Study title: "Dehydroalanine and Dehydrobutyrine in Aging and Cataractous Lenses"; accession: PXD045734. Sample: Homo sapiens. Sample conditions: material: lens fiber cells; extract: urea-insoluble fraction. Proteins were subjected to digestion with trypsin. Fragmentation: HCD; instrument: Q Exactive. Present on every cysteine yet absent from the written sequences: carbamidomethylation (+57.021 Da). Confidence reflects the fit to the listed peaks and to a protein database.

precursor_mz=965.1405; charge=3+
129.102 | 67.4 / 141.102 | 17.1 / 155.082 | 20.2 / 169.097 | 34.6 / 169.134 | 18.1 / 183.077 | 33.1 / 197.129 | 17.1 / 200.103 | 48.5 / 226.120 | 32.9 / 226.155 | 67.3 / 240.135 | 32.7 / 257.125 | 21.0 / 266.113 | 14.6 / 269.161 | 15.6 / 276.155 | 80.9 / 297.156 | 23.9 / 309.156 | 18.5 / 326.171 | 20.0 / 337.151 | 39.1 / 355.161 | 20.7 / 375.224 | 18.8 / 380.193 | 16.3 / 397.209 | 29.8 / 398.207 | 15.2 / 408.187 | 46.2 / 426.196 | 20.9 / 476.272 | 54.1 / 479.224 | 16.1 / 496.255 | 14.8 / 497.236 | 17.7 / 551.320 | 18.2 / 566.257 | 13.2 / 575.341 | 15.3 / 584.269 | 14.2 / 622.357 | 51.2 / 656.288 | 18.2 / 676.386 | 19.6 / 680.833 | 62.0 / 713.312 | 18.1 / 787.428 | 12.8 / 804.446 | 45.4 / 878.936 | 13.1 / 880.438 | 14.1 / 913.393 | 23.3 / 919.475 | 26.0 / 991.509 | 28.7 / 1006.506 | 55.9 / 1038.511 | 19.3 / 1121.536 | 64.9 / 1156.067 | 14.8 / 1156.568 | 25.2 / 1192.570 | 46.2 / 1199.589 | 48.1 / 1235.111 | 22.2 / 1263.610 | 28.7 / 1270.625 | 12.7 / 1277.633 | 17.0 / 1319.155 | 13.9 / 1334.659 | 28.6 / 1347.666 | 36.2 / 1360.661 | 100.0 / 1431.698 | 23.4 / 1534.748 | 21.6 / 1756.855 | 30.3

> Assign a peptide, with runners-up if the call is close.
AQGPAASAEEPKPVEAPAAN[Deamidated]SDQTVTVKE
Chance of being right: 0.99

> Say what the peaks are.
  276.155 y2
  375.224 y3
  476.272 y4
  575.341 y5
  676.386 y6
  804.446 y7
  919.475 y8
  1006.506 y9
  1121.536 y10
  1192.570 y11
  1263.610 y12
  1360.661 y13
  680.833 y13²⁺
  1431.698 y14
  1756.855 y17
  878.936 y17²⁺
  991.509 y19²⁺
  1156.067 y22²⁺
  1199.589 y23²⁺
  1235.111 y24²⁺
  1270.625 y25²⁺
  1319.155 y26²⁺
  1347.666 y27²⁺
  200.103 b2
  257.125 b3
  496.255 b6
  787.428 y7-NH3
  183.077 b2-NH3
  337.151 b4-NH3
  408.187 b5-NH3
  479.224 b6-NH3
  566.257 b7-NH3
  141.102 internal-PA-CO
  155.082 internal-GP
  169.097 internal-PA
  169.134 internal-PV-CO
  197.129 internal-PV
  226.120 internal-GPA
  226.155 internal-PK
  240.135 internal-PAA
  297.156 internal-GPAA
  326.171 internal-PVE
  355.161 internal-PAAN[Deamidated]
  397.209 internal-PVEA
  398.207 internal-PAASA
  551.320 internal-PKPVE
  622.357 internal-PKPVEA
  1156.568 y22²⁺+i

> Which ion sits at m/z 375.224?
The peak at m/z 375.224 is the ion y3, which here means the last 3 residues (VKE), charge 1+.

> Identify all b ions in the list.
b2, b3 and b6.

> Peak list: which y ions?
y2, y3, y4, y5, y6, y7, y8, y9, y10, y11, y12, y13, y14, y17, y19, y22, y23, y24, y25, y26 and y27.